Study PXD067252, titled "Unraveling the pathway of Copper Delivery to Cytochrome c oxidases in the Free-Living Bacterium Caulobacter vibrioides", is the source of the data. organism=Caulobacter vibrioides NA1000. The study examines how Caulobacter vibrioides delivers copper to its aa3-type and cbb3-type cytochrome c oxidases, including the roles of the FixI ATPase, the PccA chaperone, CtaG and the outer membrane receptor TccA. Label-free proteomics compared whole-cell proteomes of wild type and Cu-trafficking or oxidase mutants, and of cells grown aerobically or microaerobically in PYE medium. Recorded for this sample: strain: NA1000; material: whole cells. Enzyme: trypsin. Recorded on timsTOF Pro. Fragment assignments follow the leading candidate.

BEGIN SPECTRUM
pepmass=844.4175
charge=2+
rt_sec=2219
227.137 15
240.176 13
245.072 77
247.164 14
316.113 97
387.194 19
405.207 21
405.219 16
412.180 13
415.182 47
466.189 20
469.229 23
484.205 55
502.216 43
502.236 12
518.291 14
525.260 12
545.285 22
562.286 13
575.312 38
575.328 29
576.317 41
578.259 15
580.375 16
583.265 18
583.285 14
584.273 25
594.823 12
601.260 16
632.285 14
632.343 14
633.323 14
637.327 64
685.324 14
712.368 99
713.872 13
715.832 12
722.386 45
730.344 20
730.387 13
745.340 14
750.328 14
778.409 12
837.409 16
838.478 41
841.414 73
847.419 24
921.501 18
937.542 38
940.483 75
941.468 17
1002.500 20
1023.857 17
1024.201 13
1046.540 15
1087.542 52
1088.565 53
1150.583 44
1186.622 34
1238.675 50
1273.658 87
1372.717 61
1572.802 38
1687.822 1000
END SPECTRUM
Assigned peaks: 245.072: b2, 316.113: b3, 387.194: y3-H2O, 405.207: y3, 415.182: b4, 484.205: b5-H2O, 502.216: b5, 518.291: y4, 575.312: y5, 583.265: b6-H2O, 637.327: y11 2+, 712.368: y6, 713.872: y13-NH3 2+, 722.386: y13 2+, 730.344: b7-H2O, 841.414: y7, 847.419: b8, 940.483: y8, 1087.542: y9, 1186.622: y10, 1273.658: y11, 1372.717: y12, 1572.802: y14, 1687.822: prec
Candidate sequences:
#1 DEAVSVFVEHGLTER (99%)
Modifications: none; Chemical formula: C73H114N20O26; Calculated monoisotopic mass: 1686.8213 Da; Precursor error: -0.5 ppm; Cleavages seen: 12 of 14; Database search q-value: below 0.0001; Source protein: Uncharacterized protein (CCNA_01260, A0A0H3C639); Protein positions: 55-69; Protein's organism: Caulobacter vibrioides